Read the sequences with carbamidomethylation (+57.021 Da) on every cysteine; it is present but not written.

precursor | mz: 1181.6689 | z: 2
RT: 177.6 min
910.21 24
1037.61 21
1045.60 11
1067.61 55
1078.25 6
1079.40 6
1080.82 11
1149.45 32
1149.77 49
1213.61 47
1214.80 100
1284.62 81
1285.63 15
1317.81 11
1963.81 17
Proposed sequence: LPAAEIDLAALAPAPDLTITEEK
Confidence: 0.60
Peak labels: y9 (1045.60); y21-H2O++ (1067.61); b11 (1078.25); b12 (1149.77); y11 (1213.61); y12 (1284.62); y12 13C (1285.63); b14 (1317.81)

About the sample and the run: The sample was sourced from Desulfococcus multivorans DSM 2059. Proteogenomic study of how Desulfobacteraceae sulfate-reducing bacteria achieve nutritional versatility. Desulfococcus multivorans 1be1 was grown on many single substrates (17 conditions), and whole-cell soluble proteomes from three biological replicates per substrate were profiled by shotgun LC-MS/MS to find substrate-specific and constitutive proteins. The sample: strain: 1be1 (DSM 2059); material: cells; extract: whole-cell lysate, tryptic digest (soluble proteins, shotgun). Protein cleavage by trypsin. Acquisition was done on Bruker Daltonics amaZon series. The fragment scans are low resolution (about ±0.5 m/z).